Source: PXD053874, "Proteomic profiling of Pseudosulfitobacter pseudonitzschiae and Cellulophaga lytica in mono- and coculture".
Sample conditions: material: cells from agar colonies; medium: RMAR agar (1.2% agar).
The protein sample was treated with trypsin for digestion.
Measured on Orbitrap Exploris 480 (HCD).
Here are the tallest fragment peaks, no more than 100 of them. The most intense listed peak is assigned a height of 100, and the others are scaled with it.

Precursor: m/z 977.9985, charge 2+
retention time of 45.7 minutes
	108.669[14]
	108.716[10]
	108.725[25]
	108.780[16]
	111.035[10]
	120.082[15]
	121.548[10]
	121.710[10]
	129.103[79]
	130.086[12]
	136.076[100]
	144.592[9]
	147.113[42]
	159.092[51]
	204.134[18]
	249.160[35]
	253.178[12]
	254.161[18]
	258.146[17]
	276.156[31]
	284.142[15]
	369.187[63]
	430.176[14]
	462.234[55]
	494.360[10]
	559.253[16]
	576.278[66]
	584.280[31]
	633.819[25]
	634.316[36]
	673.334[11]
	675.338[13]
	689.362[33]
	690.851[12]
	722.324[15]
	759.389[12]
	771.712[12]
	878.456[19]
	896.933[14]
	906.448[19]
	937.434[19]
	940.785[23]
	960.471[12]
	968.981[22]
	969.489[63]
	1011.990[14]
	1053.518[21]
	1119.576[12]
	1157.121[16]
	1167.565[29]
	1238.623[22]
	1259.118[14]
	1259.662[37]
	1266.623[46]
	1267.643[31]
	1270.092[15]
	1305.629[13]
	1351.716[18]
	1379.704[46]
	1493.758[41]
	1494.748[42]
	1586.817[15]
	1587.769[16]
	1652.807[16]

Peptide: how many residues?
16 residues long.

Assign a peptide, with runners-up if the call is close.
RPDYIGGFFNVINWEK [99%]

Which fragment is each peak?
| m/z | ion |
|---|---|
| 147.113 | y1 |
| 276.156 | y2 |
| 462.234 | y3 |
| 576.278 | y4 |
| 689.362 | y5 |
| 1586.817 | y13 |
| 254.161 | b2 |
| 369.187 | b3 |
| 759.389 | b7 |
| 906.448 | b8 |
| 1053.518 | b9 |
| 1167.565 | b10 |
| 584.280 | b10++ |
| 1266.623 | b11 |
| 633.819 | b11++ |
| 1379.704 | b12 |
| 1493.758 | b13 |
| 129.103 | y1-H2O |
| 130.086 | y1-NH3 |
| 258.146 | y2-H2O |
| 559.253 | y4-NH3 |
| 878.456 | a8 |
| 1351.716 | a12 |
| 968.981 | parent-H2O++ |
| 969.489 | parent-NH3++ |
| 120.082 | immonium F |
| 136.076 | immonium Y |
| 159.092 | immonium W |
| 634.316 | b11++ isotope |

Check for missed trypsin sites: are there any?
Count: 0.

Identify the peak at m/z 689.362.
What appears at m/z 689.362 is y5, namely the last 5 residues (INWEK), charge 1+.

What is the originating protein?
Superoxide dismutase (Celly_1246, F0RGP5, Cellulophaga lytica), residues 201 to 216.

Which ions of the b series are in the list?
b2, b3, b7, b8, b9, b10, b11, b12 and b13.